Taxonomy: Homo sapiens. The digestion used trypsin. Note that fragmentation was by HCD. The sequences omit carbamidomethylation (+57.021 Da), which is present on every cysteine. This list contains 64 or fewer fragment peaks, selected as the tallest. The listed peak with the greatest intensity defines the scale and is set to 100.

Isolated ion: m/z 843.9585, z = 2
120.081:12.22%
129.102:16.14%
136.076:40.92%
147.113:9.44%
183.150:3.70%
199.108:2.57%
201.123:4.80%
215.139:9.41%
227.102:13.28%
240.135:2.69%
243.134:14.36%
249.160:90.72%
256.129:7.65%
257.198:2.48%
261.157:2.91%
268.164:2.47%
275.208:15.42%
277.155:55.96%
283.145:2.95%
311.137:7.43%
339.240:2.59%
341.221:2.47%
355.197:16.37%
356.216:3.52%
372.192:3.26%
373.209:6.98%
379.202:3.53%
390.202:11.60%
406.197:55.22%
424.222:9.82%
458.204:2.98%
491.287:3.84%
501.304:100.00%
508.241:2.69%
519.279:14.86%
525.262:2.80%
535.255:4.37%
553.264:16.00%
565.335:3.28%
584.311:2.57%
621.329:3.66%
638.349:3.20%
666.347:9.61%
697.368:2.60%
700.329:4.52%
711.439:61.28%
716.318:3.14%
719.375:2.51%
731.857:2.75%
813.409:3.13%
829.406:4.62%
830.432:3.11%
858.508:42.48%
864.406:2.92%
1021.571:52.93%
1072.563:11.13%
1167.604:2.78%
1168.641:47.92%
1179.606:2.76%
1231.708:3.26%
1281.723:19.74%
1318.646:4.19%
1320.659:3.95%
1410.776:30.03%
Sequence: YIELFYFPIPEKK [99%]
Modified residues: none
Precursor mass error: -2.6 ppm
Intensity explained: 88%
Protein's organism: Homo sapiens
Neutral mass: 1685.902 Da
Fragment ions: y(4) 501.304 | a(2) 249.160 | y(6) 711.439 | b(2) 277.155 | b(3) 406.197 | y(8) 1021.571 | y(9) 1168.641 | y(7) 858.508 | immonium Y 136.076 | y(11) 1410.776 | y(10) 1281.723 | int(PEK) 355.197 | y(1)-H2O 129.102 | int(ELFY) 553.264 | y(2) 275.208 | b(4) 519.279 | int(IE) 243.134 | int(PE) 227.102 | immonium F 120.081 | int(ELF) 390.202 | int(LFY) 424.222 | b(5) 666.347 | y(1) 147.113 | int(IE-CO) 215.139 | int(FY) 311.137 | b(6) 829.406 | a(4) 491.287 | int(IEL) 356.216 | int(PIPEK) 565.335 | int(ELF-H2O) 372.192 | int(FYF) 458.204 | int(FY-CO) 283.145 | y(11)-NH3 2+ 697.368 | int(PE-CO) 199.108 | y(2)-H2O 257.198